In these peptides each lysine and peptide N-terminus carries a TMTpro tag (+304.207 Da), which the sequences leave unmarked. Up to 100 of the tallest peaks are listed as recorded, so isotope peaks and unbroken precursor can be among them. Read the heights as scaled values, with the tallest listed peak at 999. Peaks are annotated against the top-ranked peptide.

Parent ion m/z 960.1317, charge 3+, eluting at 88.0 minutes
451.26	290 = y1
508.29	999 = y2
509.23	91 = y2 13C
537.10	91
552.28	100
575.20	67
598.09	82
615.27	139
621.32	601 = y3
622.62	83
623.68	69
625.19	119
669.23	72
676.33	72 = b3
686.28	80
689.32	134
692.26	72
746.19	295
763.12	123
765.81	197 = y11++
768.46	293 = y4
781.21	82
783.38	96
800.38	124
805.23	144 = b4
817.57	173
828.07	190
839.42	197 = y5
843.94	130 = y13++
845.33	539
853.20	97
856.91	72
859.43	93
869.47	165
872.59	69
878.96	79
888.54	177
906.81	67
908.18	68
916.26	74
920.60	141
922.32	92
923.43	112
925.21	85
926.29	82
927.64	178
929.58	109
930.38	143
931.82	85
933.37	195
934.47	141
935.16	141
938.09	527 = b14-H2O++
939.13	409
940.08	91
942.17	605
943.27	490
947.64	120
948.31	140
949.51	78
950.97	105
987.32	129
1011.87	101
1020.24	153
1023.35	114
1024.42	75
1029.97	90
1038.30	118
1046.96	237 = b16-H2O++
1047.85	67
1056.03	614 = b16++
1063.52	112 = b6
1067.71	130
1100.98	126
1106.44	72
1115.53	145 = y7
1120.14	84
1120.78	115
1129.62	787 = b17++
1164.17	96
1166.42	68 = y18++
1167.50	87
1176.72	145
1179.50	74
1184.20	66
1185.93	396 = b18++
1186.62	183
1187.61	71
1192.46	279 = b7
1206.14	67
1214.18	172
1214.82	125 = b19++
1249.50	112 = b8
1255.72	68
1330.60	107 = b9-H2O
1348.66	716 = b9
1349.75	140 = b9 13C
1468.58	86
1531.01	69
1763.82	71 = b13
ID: LEEEEEEGVGNDEEM[Oxidation]AFLGK
Certainty: near certain
Modifications: oxidation on M15
Chemical formula: C110[13C]14H194N24[15N]4O47S
Calculated mass: 2877.3723 Da
Protein: AT-rich interactive domain-containing protein 1A (Arid1a, A2BH40)
Neutral mass: 2877.373 Da
Order not fixed by the main ion series: L1-E2, G10-E13, E14-M15

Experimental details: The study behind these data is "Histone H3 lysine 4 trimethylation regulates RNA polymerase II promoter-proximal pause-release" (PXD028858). Source organism: Mus musculus. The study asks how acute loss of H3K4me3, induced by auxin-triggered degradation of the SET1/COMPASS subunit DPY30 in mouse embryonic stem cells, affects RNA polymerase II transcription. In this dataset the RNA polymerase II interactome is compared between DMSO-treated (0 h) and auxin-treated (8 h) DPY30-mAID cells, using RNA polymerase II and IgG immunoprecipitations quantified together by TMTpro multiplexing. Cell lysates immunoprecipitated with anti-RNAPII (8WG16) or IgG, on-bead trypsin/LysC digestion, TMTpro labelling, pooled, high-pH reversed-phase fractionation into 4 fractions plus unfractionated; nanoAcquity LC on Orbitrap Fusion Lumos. Peptides were generated by digestion with trypsin. MS/MS on Orbitrap Fusion Lumos, fragmentation by CID. Fragments were measured at unit resolution, so match them within 0.5 m/z.